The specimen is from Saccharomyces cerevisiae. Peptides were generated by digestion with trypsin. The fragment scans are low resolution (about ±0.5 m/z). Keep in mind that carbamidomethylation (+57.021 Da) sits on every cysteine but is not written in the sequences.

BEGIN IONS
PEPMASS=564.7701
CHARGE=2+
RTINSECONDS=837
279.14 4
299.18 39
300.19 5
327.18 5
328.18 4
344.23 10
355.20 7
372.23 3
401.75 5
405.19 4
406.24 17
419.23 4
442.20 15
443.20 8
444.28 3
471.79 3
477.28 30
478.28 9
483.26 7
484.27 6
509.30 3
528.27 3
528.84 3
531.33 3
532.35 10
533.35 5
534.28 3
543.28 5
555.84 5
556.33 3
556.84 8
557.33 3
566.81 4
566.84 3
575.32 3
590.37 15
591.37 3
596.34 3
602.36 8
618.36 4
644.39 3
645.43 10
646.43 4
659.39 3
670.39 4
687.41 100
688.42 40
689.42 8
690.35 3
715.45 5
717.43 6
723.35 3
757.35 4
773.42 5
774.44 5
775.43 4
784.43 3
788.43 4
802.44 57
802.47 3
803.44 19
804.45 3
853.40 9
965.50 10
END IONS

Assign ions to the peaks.
406.24 y4; 477.28 y5 +A; 590.37 y6 +L; 687.41 y7 +P; 344.23 y7^2; 802.44 y8 +D; 965.50 y9 +Y; 327.18 b2 +YY; 442.20 b3 +D; 723.35 b6 +PLA; 670.39 y7-17; 784.43 y8-18; 299.18 a2; 478.28 y5 M+1; 591.37 y6 M+1; 688.42 y7 M+1

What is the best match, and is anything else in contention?
YYDPLASSGR [99%]

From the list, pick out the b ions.
b2, b3 and b6.

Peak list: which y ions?
y4, y5, y6, y7, y8 and y9.

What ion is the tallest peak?
m/z 687.41 is assigned as y7, that is, the last 7 residues (PLASSGR), charge 1+.

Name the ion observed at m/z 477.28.
The ion y5 accounts for m/z 477.28: the last 5 residues (ASSGR), charge 1+.